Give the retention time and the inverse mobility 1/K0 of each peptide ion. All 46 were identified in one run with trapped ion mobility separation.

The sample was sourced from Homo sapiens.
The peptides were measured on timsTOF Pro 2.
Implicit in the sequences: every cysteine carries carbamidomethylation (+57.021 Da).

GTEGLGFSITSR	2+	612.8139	61.5	0.958
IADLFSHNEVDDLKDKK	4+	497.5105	54.4	0.845
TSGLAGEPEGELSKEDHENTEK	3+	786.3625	39.9	0.986
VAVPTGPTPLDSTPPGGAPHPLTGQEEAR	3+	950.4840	65.9	1.039
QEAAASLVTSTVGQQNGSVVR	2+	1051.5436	62.2	1.206
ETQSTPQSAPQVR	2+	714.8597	31.3	0.986
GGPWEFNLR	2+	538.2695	69.9	0.867
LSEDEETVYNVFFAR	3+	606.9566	87.3	0.895
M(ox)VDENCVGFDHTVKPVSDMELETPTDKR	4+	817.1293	61.1	1.062
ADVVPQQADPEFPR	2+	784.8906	59.4	1.053
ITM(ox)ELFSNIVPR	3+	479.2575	77.0	0.844
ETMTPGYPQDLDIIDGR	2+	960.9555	78.5	1.155
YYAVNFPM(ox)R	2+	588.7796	57.5	0.927
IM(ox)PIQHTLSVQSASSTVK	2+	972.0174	53.0	1.174
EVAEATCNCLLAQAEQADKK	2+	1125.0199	59.9	1.370
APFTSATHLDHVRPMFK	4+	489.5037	55.9	0.840
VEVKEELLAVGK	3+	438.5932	56.5	0.797
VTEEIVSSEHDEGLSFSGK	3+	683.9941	58.1	0.903
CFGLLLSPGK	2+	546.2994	72.3	0.893
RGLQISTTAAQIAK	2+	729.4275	50.6	1.092
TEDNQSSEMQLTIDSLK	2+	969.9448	70.9	1.224
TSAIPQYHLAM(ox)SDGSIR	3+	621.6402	55.1	0.923
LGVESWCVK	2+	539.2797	59.1	0.865
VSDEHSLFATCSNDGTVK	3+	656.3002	48.5	0.893
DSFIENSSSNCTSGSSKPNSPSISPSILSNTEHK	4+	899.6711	62.2	1.095
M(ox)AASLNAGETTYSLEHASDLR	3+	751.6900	61.3	1.027
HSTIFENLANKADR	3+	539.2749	48.5	0.898
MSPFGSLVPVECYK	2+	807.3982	81.3	1.080
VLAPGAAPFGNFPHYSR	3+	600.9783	68.2	0.927
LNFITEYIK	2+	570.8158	77.8	0.916
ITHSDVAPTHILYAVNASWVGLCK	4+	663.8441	82.7	0.874
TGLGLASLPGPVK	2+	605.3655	71.2	0.943
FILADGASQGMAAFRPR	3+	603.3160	72.2	0.935
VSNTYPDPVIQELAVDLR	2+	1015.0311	94.2	1.191
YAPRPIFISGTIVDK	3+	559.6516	67.1	0.833
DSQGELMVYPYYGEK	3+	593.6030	71.5	0.898
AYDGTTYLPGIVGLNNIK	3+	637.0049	86.0	0.956
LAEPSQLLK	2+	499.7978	56.4	0.865
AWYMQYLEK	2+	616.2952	73.5	0.968
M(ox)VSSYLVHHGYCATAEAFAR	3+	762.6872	57.5	0.989
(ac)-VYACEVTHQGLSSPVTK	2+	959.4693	68.1	1.226
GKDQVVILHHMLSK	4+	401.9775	44.7	0.764
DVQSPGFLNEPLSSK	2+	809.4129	68.9	1.071
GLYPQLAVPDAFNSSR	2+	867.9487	81.4	1.104
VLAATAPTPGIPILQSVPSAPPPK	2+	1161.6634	86.8	1.299
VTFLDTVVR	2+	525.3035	70.5	0.873